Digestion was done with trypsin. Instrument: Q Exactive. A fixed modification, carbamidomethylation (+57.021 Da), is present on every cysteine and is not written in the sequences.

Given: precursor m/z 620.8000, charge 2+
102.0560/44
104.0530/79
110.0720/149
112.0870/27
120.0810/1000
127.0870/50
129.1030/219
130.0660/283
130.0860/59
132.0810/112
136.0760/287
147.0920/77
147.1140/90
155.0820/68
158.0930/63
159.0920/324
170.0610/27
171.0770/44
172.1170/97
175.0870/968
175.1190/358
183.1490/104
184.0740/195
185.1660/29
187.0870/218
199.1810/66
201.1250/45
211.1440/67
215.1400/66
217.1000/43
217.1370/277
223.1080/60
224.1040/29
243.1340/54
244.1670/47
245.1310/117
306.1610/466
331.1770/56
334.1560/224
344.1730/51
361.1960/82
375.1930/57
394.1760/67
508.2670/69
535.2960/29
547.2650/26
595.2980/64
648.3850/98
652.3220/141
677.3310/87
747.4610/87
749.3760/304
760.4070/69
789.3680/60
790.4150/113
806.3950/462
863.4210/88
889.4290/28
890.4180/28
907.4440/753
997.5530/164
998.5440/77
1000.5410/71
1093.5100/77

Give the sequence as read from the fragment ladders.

Charge 2+ and m/z 620.8000 put the neutral mass of the precursor at 1239.585 Da.

y series from the C-terminal end, starting value H2O + H+ (19.018):
y1 175.1190: +156.1012 = R
y2 361.1960: +186.0770 = W
y3 508.2670: +147.0710 = F
y4 595.2980: +87.0310 = S
y5 652.3220: +57.0240 = G
y6 749.3760: +97.0540 = P
y7 806.3950: +57.0190 = G
y8 907.4440: +101.0490 = T
y9 1093.5100: +186.0660 = W
Remaining mass between the last y ion and MH+: 147.08 = F

The matching sequence is FWTGPGSFWR, which has a calculated mass of 1239.583 Da.

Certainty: 0.99
Peak assignments: 112.0870 [imm(R-NH3)], 120.0810 [imm(F)], 127.0870 [int GP-CO], 155.0820 [int GP], 158.0930 [y1-NH3], 159.0920 [imm(W)], 175.1190 [y1], 306.1610 [a2], 334.1560 [b2], 344.1730 [y2-NH3], 361.1960 [y2], 375.1930 [y6++], 508.2670 [y3], 547.2650 [y9++], 595.2980 [y4], 652.3220 [y5], 749.3760 [y6], 789.3680 [y7-NH3], 806.3950 [y7], 889.4290 [y8-H2O], 890.4180 [y8-NH3], 907.4440 [y8], 1093.5100 [y9]